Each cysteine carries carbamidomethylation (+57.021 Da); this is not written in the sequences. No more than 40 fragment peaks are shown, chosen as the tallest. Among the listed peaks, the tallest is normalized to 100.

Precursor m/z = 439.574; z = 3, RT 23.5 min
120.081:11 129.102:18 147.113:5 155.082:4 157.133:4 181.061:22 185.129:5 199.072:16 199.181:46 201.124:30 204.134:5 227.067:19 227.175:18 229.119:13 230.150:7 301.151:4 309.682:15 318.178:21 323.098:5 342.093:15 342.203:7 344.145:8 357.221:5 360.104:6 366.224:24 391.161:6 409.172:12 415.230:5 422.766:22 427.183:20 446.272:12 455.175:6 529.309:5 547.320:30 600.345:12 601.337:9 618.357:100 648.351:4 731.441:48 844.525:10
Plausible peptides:
  EDDIIIATKNGK: 99%
Matched intensity: 84%
Cleavages seen: 9 of 11
Protein's organism: Homo sapiens
Measured neutral mass: 1315.700 Da
Order not shown by the fragments: E1-D3
Peak labels:
129.10 y1-H2O
147.11 y1
157.13 int IA-CO
185.13 int IA
199.18 int II-CO
201.12 int DI-CO
204.13 y2
227.07 b2-H2O
227.18 int II
229.12 int DI
230.15 int TK
301.15 y3-NH3
309.68 y6(2+)
318.18 y3
342.09 b3-H2O
342.20 int DII
344.15 int DDI
357.22 y7-H2O(2+)
360.10 b3
366.22 y7(2+)
415.23 int ATKN
422.77 y8(2+)
446.27 y4
455.18 b4-H2O
529.31 y5-H2O
547.32 y5
600.35 y6-H2O
601.34 y6-NH3
618.36 y6
731.44 y7
844.53 y8

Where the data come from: Organism: Homo sapiens. MS/MS fragmentation: HCD.